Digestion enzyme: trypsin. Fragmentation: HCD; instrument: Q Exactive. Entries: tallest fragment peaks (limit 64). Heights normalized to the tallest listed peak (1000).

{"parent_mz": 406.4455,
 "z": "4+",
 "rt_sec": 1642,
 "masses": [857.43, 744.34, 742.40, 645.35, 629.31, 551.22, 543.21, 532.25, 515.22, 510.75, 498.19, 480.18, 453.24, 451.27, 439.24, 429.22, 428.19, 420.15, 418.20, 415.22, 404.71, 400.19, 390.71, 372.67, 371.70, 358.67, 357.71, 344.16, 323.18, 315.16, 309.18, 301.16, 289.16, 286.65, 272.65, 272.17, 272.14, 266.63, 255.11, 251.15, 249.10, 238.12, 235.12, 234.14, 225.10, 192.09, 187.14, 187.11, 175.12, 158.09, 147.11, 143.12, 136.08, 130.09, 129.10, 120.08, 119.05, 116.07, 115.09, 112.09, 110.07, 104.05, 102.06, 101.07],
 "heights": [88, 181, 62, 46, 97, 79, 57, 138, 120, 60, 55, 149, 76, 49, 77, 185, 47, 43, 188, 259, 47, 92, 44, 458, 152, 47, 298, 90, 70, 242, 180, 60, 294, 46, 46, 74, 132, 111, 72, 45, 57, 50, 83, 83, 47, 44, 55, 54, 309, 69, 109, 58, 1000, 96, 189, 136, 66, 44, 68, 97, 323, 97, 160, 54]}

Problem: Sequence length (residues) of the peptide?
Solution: Residue count: 14.

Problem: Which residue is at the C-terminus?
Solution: Arginine, symbol R.

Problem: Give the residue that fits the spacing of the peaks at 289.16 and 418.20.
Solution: A residue mass of 129.04, that of glutamate (E), matches the observed gap of 129.04.

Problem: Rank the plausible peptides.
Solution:
1. DPHISHGIYANENR 99%

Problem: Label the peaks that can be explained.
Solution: 136.08 -> immonium Y, 372.67 -> b7^2+, 110.07 -> immonium H, 175.12 -> y1, 289.16 -> y2, 418.20 -> y3, 429.22 -> b8^2+, 744.34 -> b7, 102.06 -> immonium E, 532.25 -> y4, 272.14 -> y2-NH3, 515.22 -> y4-NH3, 112.09 -> immonium R-NH3, 629.31 -> PHISHG internal, 400.19 -> y3-H2O, 344.16 -> b6^2+, 857.43 -> b8, 235.12 -> PH internal, 158.09 -> y1-NH3, 510.75 -> b9^2+, 225.10 -> SH internal, 251.15 -> HI internal

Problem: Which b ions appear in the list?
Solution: b6, b7, b8 and b9.

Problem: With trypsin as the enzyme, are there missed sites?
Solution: It has none.